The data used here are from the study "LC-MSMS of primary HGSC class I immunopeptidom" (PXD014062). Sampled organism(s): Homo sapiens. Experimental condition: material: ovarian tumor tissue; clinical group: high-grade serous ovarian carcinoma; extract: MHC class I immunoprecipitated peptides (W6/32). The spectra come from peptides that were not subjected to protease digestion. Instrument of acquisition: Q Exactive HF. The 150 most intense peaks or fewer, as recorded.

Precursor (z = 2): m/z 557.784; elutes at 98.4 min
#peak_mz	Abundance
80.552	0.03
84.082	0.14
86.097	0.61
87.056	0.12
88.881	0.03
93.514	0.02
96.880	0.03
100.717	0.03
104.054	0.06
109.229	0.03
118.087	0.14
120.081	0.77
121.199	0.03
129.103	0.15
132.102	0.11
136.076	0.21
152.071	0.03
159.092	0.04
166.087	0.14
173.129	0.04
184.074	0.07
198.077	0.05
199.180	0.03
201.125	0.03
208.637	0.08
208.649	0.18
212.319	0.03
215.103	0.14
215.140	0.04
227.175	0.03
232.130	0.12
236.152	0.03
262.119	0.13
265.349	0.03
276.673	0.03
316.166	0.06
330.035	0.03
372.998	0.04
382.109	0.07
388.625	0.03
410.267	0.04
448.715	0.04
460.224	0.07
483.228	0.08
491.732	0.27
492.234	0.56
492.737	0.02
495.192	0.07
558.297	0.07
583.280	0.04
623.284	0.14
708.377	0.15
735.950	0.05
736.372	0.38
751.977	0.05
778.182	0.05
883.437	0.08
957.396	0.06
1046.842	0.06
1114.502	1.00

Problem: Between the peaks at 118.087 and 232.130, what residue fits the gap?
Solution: The observed gap, 114.043, agrees with the residue mass of asparagine (N), 114.043.

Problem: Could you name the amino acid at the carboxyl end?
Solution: Valine (V)

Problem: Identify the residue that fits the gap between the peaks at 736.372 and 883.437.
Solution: That is a gap of 147.065, so it matches phenylalanine (F) (residue mass 147.068).

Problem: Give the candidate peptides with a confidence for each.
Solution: KICDYLFNV 99%

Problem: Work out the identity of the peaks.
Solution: 118.087 = y1, 232.130 = y2, 460.224 = b4, 623.284 = b5, 736.372 = b6, 883.437 = b7, 215.103 = y2-NH3, 708.377 = a6, 382.109 = internal CDY, 495.192 = internal ICDY, 84.082 = Imm-K-NH3, 86.097 = Imm-L/I, 87.056 = Imm-N, 120.081 = Imm-F, 136.076 = Imm-Y

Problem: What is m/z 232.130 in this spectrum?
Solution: m/z 232.130: y2, the last 2 residues (NV), charge 1+.

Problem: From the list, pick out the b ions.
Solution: b4, b5, b6 and b7.